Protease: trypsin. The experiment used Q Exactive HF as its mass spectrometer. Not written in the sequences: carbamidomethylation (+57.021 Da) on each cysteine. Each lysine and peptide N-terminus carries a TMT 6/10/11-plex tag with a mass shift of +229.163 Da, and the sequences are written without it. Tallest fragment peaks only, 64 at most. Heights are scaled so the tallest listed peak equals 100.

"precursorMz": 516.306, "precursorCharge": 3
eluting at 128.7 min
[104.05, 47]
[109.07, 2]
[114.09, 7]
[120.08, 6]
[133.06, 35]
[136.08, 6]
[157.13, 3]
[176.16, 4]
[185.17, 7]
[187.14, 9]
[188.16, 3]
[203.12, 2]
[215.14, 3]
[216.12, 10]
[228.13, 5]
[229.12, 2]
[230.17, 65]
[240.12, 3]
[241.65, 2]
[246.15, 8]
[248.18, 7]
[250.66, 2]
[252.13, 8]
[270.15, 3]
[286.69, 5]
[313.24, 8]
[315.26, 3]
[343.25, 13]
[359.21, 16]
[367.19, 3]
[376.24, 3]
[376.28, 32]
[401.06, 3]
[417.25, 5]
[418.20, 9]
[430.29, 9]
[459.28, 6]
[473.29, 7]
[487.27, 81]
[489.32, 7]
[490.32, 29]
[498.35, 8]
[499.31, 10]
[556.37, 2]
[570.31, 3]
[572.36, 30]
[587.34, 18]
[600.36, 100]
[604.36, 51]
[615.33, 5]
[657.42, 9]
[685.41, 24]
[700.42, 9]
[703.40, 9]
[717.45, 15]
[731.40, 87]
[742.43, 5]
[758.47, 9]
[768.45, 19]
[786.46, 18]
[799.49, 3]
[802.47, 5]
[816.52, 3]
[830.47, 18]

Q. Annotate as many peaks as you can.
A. 376.28 [y1 +K], 490.32 [y2 +N], 604.36 [y3 +N], 717.45 [y4 +L], 816.52 [y5 +V], 359.21 [b1 +E], 487.27 [b2 +Q], 600.36 [b3 +I], 731.40 [b4 +M], 830.47 [b5 +V], 473.29 [y2-NH3], 587.34 [y3-NH3], 700.42 [y4-NH3], 799.49 [y5-NH3], 459.28 [a2], 572.36 [a3], 703.40 [a4], 802.47 [a5], 228.13 [int. LN], 104.05 [imm(M)], 230.17 [whole tag]

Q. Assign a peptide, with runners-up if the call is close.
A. EQIMVLNNK 0.99

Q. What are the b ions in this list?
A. b1, b2, b3, b4 and b5.

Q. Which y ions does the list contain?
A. y1, y2, y3, y4 and y5.